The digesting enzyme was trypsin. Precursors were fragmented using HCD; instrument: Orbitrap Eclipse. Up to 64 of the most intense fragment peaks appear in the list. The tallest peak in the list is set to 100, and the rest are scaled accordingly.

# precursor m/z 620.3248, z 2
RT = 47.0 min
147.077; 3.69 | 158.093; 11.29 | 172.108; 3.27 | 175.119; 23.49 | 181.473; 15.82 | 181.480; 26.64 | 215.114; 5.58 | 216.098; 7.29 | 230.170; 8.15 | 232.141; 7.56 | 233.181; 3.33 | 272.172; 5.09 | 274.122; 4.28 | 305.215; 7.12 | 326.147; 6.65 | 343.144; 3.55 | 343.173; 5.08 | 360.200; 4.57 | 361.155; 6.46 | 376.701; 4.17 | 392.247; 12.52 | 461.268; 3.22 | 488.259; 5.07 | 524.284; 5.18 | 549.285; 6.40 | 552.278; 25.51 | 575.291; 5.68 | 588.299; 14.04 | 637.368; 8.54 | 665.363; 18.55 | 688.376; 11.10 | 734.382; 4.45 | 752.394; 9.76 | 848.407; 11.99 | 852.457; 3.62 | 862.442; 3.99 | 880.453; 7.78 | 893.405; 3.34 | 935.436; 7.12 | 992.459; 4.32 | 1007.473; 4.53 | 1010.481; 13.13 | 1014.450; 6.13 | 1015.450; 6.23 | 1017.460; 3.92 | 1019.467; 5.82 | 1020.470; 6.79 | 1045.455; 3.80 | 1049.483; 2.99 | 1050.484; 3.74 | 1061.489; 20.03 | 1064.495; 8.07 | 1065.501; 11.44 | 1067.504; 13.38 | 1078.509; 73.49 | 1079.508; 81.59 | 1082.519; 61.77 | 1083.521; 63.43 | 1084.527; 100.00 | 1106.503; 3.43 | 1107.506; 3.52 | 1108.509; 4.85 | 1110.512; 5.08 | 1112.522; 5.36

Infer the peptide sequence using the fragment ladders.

In neutral form, the 2+ precursor at m/z 620.3248 has a mass of 1238.635 Da.

Series: y; read from: C-terminus; start: water plus a proton (19.018):
y1 175.119: +156.101 = R
y2 232.141: +57.022 = G
y3 360.200: +128.059 = Q
y4 488.259: +128.059 = Q
y5 575.291: +87.032 = S
y6 688.376: +113.085 = L/I
y7 848.407: +160.031 = C(+57.02)
Step from the final y ion to the whole peptide (MH+): 391.24 = S with the terminal +304.21

Reading from the N-terminal end, the b series starts at a proton (1.007):
b1 392.247: +391.240 = S with the terminal +304.21
b2 552.278: +160.031 = C(+57.02)
b3 665.363: +113.085 = L/I
b4 752.394: +87.031 = S
b5 880.453: +128.059 = Q
Interval from the last b ion to the full peptide (MH+ less H2O): 341.18 = an open gap

The matched peptide reads [+304.2071]-SC[+57.0215]LSQQGR and has a calculated mass of 1238.636 Da. Caveat: nothing in these steps tells L from I.

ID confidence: 99%
What each peak is:
m/z 552.278: b2
m/z 175.119: y1
m/z 665.363: b3
m/z 392.247: b1
m/z 848.407: y7
m/z 158.093: y1-NH3
m/z 688.376: y6
m/z 752.394: b4
m/z 637.368: a3
m/z 880.453: b5
m/z 232.141: y2
m/z 305.215: cleaved tag
m/z 361.155: C[+57.0215]LS internal
m/z 575.291: y5
m/z 215.114: y2-NH3
m/z 524.284: a2
m/z 343.173: y3-NH3
m/z 488.259: y4
m/z 360.200: y3
m/z 734.382: b4-H2O
m/z 862.442: b5-H2O
m/z 852.457: a5
m/z 343.144: C[+57.0215]LS-H2O internal